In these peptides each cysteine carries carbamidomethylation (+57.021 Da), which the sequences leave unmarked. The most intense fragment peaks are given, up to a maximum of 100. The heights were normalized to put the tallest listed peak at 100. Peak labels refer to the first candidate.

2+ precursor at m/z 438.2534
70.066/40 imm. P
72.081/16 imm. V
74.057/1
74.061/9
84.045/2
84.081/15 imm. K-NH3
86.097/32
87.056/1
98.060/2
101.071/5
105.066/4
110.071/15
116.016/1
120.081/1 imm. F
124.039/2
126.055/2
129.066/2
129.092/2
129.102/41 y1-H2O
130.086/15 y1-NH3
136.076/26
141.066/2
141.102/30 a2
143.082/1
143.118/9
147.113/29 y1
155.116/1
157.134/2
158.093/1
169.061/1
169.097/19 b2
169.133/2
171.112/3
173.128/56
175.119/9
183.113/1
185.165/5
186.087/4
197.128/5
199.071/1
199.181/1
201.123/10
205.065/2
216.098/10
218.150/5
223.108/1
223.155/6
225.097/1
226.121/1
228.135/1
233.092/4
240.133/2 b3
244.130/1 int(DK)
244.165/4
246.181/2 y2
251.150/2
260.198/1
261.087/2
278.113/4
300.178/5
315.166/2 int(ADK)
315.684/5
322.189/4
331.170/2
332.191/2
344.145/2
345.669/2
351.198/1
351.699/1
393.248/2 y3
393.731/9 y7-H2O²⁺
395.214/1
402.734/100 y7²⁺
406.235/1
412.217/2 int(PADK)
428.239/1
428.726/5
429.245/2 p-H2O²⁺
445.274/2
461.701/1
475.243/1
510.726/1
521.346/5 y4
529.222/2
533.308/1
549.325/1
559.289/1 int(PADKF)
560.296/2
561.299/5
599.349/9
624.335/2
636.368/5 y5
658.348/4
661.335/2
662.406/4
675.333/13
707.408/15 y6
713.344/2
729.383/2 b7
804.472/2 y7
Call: APADKFVK, probability 0.99
Molecular formula: C41H66N10O11
Calculated mass: 874.4913 Da
Bond coverage: 7 of 7
Precursor neutral mass: 874.492 Da
Residues the ladder does not order: none

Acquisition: Digestion was done with trypsin.